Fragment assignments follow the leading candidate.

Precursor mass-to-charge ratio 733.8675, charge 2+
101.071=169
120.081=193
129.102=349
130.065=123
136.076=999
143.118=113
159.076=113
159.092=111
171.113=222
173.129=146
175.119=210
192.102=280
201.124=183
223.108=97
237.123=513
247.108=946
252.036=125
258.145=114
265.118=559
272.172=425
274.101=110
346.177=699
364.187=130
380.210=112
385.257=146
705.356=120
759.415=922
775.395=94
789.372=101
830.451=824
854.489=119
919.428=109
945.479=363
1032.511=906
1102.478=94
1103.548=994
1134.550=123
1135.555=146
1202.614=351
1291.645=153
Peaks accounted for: 175.12: y1+, 272.17: y2+, 385.26: y3+, 759.42: y6+, 380.21: y6++, 830.45: y7+, 945.48: y8+, 1032.51: y9+, 1103.55: y10+, 1202.61: y11+, 265.12: b2+, 364.19: b3+, 247.11: b2-H2O+, 346.18: b3-H2O+, 237.12: a2+, 143.12: internal VA-CO, 159.08: internal AS, 171.11: internal VA, 173.13: internal TV-CO, 201.12: internal TV, 258.15: internal VAS, 274.10: internal ASD, 136.08: imm Y
Potential peptides:
1) YTVASDAPNYLPR	0.99
PTMs: none | Monoisotopic mass: 1465.7201 Da | Mass error: +0.2 ppm | Explained intensity: 80% | Cleavages seen: 9 of 12 | Protein: Elongation factor 3 (Esi_0003_0273, D7FW62) | Protein's organism: Ectocarpus siliculosus | Observed mass: 1465.720 Da

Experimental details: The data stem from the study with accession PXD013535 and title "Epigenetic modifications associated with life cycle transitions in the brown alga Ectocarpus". Sample species: Ectocarpus siliculosus. Conditions of this sample: strain: Ec32; material: histones from isolated nuclei; extract: acid-extracted histones, SDS-PAGE gel band, protease digest. Digestion was done with trypsin. Acquired on Q Exactive HF-X with HCD.